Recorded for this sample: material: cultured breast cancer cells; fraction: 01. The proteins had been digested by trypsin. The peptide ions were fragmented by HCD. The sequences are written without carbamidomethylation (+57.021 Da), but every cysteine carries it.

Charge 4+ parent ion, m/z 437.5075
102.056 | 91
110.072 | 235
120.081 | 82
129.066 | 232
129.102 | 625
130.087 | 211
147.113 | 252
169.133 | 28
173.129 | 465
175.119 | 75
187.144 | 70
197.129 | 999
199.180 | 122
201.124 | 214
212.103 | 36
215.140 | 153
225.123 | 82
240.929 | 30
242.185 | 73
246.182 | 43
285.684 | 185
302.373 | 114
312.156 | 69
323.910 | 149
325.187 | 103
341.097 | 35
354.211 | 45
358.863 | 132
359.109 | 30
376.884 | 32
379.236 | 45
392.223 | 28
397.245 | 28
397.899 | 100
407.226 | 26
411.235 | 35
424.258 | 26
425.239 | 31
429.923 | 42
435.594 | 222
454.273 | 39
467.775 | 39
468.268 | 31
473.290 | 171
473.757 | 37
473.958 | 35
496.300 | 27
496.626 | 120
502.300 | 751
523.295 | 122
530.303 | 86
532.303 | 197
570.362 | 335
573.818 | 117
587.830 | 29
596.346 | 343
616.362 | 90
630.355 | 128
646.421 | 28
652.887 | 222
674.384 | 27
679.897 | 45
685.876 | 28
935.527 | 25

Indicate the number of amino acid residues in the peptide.
Peptide length = 15 residues.

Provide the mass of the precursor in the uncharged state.
A neutral mass of 1746.001 Da follows from (m/z − 1.00728) × 4.

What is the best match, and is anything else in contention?
EISLLKELNHPNIVK
Posterior probability: 99%

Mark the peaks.
147.113: y1, 246.182: y2, 570.362: y5, 285.684: y5(2+), 354.211: y6(2+), 411.235: y7(2+), 467.775: y8(2+), 532.303: y9(2+), 596.346: y10(2+), 397.899: y10(3+), 652.887: y11(2+), 435.594: y11(3+), 473.290: y12(3+), 502.300: y13(3+), 129.102: y1-18, 130.087: y1-17, 523.295: y9-18(2+), 587.830: y10-17(2+), 225.123: b2-18, 312.156: b3-18, 425.239: b4-18, 685.876: b12-18(2+), 102.056: a1, 215.140: a2, 173.129: internal IS-28, 201.124: internal IS, 212.103: internal PN, 242.185: internal LK, 325.187: internal PNI, 424.258: internal PNIV, 110.072: imm. H

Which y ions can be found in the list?
y1, y2, y5, y6, y7, y8, y9, y10, y11, y12 and y13.

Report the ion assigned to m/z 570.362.
The peak at m/z 570.362 belongs to y5, i.e. the last 5 residues (PNIVK), charge 1+.

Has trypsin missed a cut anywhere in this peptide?
1 missed: after K6.

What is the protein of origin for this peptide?
Cyclin-dependent kinase 2 (CDK2, P24941), residues 51 to 65.